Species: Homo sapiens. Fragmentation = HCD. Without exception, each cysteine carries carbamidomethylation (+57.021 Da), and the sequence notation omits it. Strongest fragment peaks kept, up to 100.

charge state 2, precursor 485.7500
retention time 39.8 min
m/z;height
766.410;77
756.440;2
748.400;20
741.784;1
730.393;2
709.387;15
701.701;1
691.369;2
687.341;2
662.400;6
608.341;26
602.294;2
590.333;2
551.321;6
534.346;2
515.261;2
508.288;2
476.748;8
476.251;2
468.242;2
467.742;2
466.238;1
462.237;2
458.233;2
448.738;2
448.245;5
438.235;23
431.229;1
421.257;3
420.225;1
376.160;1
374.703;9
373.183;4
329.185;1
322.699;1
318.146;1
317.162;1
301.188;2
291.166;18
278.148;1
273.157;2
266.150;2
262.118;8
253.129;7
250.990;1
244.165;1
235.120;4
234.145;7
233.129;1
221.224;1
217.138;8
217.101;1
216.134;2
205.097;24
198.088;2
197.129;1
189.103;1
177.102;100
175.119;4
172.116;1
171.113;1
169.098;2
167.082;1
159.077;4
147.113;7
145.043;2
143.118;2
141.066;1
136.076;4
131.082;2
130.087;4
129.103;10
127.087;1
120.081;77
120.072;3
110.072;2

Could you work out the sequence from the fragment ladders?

Charge 2+ and m/z 485.7500 put the neutral mass of the precursor at 969.485 Da.

From the C-terminus, the y series, with water plus one proton (19.018) as its origin:
y1 147.113: +128.095 = K
y2 234.145: +87.032 = S
y3 291.166: +57.021 = G
y4 438.235: +147.069 = F
y5 551.321: +113.086 = L/I
y6 608.341: +57.020 = G
y7 709.387: +101.046 = T
y8 766.410: +57.023 = G
Whole peptide (MH+) minus the last y ion: 204.08 = a gap consistent with F + G

Take a proton (1.007) as the start and read the b series from the N-terminus:
b2 205.097: +204.090 = a gap consistent with F + G
b3 262.118: +57.021 = G

Reading, N- to C-terminus: [204.090]GTGLFGSK (unresolved stretches are given as masses). L = Leu or Ile.

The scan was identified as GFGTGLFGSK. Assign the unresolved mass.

GF weighs 204.090, for the gap of 204.090.
Total: 969.492 Da calculated, 969.485 Da from the precursor.

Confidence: 0.90
Ion assignments: 120.081: imm. F, 129.103: y1-H2O, 130.087: y1-NH3, 131.082: int. GT-CO, 141.066: int. GT-H2O, 143.118: int. GL-CO, 147.113: y1, 159.077: int. GT, 171.113: int. GL, 177.102: a2, 205.097: b2, 216.134: y2-H2O, 234.145: y2, 262.118: b3, 273.157: y3-H2O, 291.166: y3, 329.185: int. GTGL, 374.703: y8-H2O²⁺, 420.225: y4-H2O, 438.235: y4, 476.748: precursor-H2O²⁺, 515.261: b6-H2O, 551.321: y5, 590.333: y6-H2O, 608.341: y6, 709.387: y7, 748.400: y8-H2O, 766.410: y8